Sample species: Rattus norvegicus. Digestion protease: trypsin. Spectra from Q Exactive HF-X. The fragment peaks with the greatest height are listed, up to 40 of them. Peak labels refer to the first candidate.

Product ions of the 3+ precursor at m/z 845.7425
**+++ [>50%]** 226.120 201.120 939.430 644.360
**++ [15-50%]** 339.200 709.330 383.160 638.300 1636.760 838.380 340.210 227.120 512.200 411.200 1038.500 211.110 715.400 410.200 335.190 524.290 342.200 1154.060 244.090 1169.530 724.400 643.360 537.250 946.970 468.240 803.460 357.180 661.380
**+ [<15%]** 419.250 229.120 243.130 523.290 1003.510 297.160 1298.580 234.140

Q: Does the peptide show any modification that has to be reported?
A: Negative.

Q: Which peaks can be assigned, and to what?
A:
* 226.120 = internal-PQ
* 201.120 = a2+
* 939.430 = y9+
* 709.330 = y7+
* 383.160 = b4-H2O+
* 638.300 = y6+
* 1636.760 = y15+
* 838.380 = y8+
* 512.200 = b5-H2O+
* 1038.500 = y10+
* 211.110 = b2-H2O+
* 335.190 = y3+
* 1154.060 = y22++
* 1169.530 = y11+
* 537.250 = y5+
* 946.970 = y18++
* 229.120 = b2+
* 1003.510 = y19++
* 1298.580 = y12+

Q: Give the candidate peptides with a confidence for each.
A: EVGDELGAKPQLEMVTEATSDTSK, probability 99%

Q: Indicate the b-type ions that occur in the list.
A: b2.

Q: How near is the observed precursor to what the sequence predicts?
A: Theoretical m/z 845.7425; mass error 0.0 ppm.